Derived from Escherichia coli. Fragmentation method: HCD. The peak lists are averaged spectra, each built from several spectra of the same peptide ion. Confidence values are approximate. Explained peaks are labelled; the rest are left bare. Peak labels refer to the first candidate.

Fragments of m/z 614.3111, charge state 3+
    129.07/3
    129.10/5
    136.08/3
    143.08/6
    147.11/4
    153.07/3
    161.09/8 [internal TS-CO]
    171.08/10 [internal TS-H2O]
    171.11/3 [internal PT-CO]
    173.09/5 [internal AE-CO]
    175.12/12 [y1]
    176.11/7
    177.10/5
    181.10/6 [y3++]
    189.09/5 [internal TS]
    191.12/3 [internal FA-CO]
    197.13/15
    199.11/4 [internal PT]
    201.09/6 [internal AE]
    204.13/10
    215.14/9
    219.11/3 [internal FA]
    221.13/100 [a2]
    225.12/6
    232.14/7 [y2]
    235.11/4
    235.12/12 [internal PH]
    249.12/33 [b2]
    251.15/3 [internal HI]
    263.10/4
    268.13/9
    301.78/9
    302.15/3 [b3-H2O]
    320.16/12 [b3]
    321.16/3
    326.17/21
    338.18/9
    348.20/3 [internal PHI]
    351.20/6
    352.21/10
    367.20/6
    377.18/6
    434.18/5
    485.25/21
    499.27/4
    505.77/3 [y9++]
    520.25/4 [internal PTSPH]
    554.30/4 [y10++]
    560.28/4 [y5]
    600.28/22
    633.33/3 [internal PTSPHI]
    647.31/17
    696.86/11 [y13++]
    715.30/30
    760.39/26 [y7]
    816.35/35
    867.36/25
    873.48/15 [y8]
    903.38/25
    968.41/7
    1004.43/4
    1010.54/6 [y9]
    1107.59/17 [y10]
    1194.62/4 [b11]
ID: TFAEPTSPHIISAQEGR
Chance of being right: 99%
Lower-ranked matches: nothing close
Modifications: none; Chemical formula: C80H125N23O27; Calculated mass: 1839.9115 Da; Intensity explained: 48%; Order not shown by the fragments: T1-F2, P5-S7, A13-Q14